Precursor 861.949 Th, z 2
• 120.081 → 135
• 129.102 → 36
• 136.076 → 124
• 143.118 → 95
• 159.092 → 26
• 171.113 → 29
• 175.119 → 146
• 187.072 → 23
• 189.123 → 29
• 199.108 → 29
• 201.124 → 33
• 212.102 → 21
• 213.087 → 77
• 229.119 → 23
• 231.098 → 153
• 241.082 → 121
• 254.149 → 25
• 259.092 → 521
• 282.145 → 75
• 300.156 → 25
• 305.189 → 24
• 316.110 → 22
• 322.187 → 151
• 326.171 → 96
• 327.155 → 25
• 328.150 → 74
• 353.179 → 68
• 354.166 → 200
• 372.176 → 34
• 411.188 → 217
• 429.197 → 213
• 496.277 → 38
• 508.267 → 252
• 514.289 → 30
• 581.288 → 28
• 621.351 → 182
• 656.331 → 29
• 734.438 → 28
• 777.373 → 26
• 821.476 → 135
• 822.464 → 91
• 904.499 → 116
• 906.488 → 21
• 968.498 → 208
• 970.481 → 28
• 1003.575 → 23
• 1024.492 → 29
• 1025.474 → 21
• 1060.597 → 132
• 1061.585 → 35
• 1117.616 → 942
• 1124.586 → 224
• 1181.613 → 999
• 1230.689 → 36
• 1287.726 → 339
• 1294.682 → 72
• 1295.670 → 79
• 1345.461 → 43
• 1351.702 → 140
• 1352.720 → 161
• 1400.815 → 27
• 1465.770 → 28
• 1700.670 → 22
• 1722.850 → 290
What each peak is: 120.081 = immonium F; 143.118 = internal-IG-CO; 159.092 = immonium W; 171.113 = internal-IG; 175.119 = y_1; 201.124 = internal-SL; 231.098 = a_2; 241.082 = b_2-H2O; 259.092 = b_2; 282.145 = internal-EIG-H2O; 300.156 = internal-EIG; 322.187 = y_2; 354.166 = b_3-H2O; 372.176 = b_3; 411.188 = b_4-H2O; 429.197 = b_4; 508.267 = y_3; 581.288 = b_6-H2O; 621.351 = y_4; 656.331 = b_7; 734.438 = y_5; 821.476 = y_6; 904.499 = y_7-CH4SO; 968.498 = y_7; 1003.575 = y_8-CH4SO; 1060.597 = y_9-CH4SO; 1117.616 = y_10-CH4SO; 1124.586 = y_9; 1181.613 = y_10; 1287.726 = y_12-CH4SO; 1294.682 = y_11; 1351.702 = y_12
Top hit: EEIGIGGVM[Oxidation]SLLWFR
P(correct): 99%
Modified residues: oxidation on M9 | Monoisotopic mass: 1721.8811 Da | Backbone bonds with an ion: 13 of 14 | Source protein: ATP citrate synthase (acl1, A0A8S8ZNB4) | Residues: 425-439 | Species: Sordaria macrospora | Measured neutral mass: 1721.883 Da | Residues whose order the peaks leave open: none

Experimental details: The sample was obtained from Sordaria macrospora. The sample: material: mycelium; medium: biomalt maize medium (BMM), liquid; time: 3 days growth; extract: anti-TagRFP-T pulldown, in-gel tryptic digest. The digest was prepared with trypsin. What were the spectra measured on? Q Exactive HF. Fragment peaks have been charge-reduced to 1+ wherever their charge could be determined.